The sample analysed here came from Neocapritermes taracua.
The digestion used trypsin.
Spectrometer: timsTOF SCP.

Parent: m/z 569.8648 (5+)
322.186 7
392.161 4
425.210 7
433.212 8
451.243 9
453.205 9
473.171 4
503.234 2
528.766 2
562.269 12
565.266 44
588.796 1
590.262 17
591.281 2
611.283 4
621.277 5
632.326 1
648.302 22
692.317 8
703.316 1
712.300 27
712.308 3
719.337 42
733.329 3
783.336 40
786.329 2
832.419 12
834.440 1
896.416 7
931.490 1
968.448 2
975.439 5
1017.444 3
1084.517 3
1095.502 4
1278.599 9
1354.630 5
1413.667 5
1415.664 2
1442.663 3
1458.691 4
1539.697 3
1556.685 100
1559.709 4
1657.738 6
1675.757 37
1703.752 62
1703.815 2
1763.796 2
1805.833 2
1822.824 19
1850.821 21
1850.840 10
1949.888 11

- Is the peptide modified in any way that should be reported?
  Yes. Modification entry: oxidation on M19.

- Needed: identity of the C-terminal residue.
  Arginine (R)

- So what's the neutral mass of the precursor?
  The value is 2844.288 Da, the product of (m/z − 1.00728) and 5.

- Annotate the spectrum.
  y2 +FR	322.19
y4 +DQ	565.27
y5 +M[Oxidation]	712.30
y6 +A	783.34
y7 +I	896.42
b4	453.21
b5 +H	590.26
b9	1084.52
b11 +HG	1278.60
b13 +YD	1556.69
b14 +F	1703.75
b15 +F	1850.82
b16 +V	1949.89
b16^2+	975.44
y3-17	433.21
y5-64	648.30
y6-64	719.34
y7-64	832.42
y8-64	931.49
a4	425.21
a5	562.27
a14	1675.76
a15	1822.82
int HGYD	473.17
int DLHH	503.23
int PFHLH	632.33

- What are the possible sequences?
  1) SDLHHPFHLHGYDFFVIAM[Oxidation]DQFR	near certain, 99%

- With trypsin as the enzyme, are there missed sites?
  Zero missed sites.

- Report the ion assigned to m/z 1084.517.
  The peak at m/z 1084.517 comes from b9, that is, the first 9 residues (SDLHHPFHL), charge 1+.

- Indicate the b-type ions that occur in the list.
  b4, b5, b9, b11, b13, b14, b15 and b16.

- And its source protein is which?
  Laccase BP76 (A0A0S3AND7), residues 539 to 561.